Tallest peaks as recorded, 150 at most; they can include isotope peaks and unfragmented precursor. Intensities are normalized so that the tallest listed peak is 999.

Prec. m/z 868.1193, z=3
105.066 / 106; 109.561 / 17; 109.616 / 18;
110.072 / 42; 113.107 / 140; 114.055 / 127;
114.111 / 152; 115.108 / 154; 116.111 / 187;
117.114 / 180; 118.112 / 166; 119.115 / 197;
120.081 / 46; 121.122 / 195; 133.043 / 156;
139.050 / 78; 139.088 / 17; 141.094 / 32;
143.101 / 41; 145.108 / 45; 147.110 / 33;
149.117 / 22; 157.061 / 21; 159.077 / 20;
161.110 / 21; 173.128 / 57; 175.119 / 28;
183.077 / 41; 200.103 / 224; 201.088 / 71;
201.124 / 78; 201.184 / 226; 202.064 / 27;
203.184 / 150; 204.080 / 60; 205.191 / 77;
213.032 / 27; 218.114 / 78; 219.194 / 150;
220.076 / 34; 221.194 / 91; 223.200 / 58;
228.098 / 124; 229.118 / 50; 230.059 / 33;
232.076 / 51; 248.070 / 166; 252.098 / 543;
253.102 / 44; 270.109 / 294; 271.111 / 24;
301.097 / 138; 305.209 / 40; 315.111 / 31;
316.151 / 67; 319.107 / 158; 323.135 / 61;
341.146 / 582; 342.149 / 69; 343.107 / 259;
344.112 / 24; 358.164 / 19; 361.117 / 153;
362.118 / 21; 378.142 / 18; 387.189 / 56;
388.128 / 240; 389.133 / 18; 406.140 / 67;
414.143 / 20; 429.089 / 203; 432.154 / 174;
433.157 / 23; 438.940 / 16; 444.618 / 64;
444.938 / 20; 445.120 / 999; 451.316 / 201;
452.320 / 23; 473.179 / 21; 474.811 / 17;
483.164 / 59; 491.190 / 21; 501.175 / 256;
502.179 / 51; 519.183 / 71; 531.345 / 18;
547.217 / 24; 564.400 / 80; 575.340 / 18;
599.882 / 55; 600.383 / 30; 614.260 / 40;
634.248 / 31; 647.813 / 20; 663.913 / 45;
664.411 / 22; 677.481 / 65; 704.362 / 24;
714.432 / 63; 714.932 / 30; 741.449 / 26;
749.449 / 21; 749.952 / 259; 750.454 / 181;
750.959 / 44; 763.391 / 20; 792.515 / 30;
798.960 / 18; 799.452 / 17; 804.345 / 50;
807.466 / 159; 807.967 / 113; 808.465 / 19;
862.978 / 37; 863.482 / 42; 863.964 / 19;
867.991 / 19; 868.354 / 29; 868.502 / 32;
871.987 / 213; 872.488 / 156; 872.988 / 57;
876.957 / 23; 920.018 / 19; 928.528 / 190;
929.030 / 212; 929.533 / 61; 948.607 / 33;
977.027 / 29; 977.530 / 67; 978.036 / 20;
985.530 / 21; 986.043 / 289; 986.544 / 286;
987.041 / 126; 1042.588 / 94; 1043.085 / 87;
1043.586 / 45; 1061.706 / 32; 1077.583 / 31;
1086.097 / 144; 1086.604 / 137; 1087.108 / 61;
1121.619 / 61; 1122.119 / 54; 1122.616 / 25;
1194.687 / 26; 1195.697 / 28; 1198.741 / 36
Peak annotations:
110.072,imm. H
113.107,reporter ion
114.111,reporter ion
115.108,reporter ion
116.111,reporter ion
117.114,reporter ion
118.112,reporter ion
119.115,reporter ion
121.122,reporter ion
133.043,imm. C(cam)
183.077,b2-H2O
201.088,b2
301.097,internal SC[Carbamidomethyl]A-H2O
305.209,intact tag
316.151,internal SID
319.107,internal SC[Carbamidomethyl]A
343.107,b3-H2O
344.112,b3-H2O iso1
358.164,internal DIE
361.117,b3
362.118,b3 iso1
387.189,internal ASID
406.140,internal SC[Carbamidomethyl]AS
414.143,b4-H2O
432.154,b4
433.157,b4 iso1
451.316,y1
452.320,y1 iso1
474.811,y5^2+
491.190,a5
501.175,b5-H2O
502.179,b5-H2O iso1
519.183,b5
531.345,y6^2+
564.400,y2
599.882,y7^2+
600.383,y7^2+ iso1
614.260,b6-H2O
663.913,y8^2+
664.411,y8^2+ iso1
677.481,y3
714.432,y9^2+
714.932,y9^2+ iso1
741.449,y10-NH3^2+
749.952,y10^2+
750.454,y10^2+ iso1
750.959,y10^2+ iso2
792.515,y4
798.960,y11-NH3^2+
799.452,y11-NH3^2+ iso1
807.466,y11^2+
807.967,y11^2+ iso1
808.465,y11^2+ iso2
862.978,y12-H2O^2+
863.482,y12-H2O^2+ iso1
871.987,y12^2+
872.488,y12^2+ iso1
872.988,y12^2+ iso2
920.018,y13-NH3^2+
928.528,y13^2+
929.030,y13^2+ iso1
929.533,y13^2+ iso2
948.607,y5
977.027,y14-H2O^2+
977.530,y14-NH3^2+
978.036,y14-NH3^2+ iso1
986.043,y14^2+
986.544,y14^2+ iso1
987.041,y14^2+ iso2
1042.588,y15^2+
1043.085,y15^2+ iso1
1043.586,y15^2+ iso2
1061.706,y6
1077.583,y16-NH3^2+
1086.097,y16^2+
1086.604,y16^2+ iso1
1087.108,y16^2+ iso2
1121.619,y17^2+
1122.119,y17^2+ iso1
1122.616,y17^2+ iso2
1198.741,y7
Match: [Acetyl]-ASC[Carbamidomethyl]ASIDIEDATQHLRDILK[iTRAQ8plex]
How sure: 0.99
Modifications: acetylation on the N-terminus, carbamidomethylation on C3 and an iTRAQ 8-plex tag on K20 | Elemental formula: C103[13C]7H184N31[15N]O38S | Monoisotopic mass: 2601.3375 Da | Matched intensity: 55% | Protein match: Enhancer of mRNA-decapping protein 4 (Edc4, Q3ZAV8) | Residues: 2-21 | Measured neutral mass: 2601.336 Da

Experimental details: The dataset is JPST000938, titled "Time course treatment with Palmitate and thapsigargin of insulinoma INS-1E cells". Sample origin: Rattus rattus. The sample: material: INS-1E insulinoma cells; strain: INS-1E. The peptides come from proteins digested with trypsin. Fragmentation: HCD; instrument: LTQ Orbitrap Velos.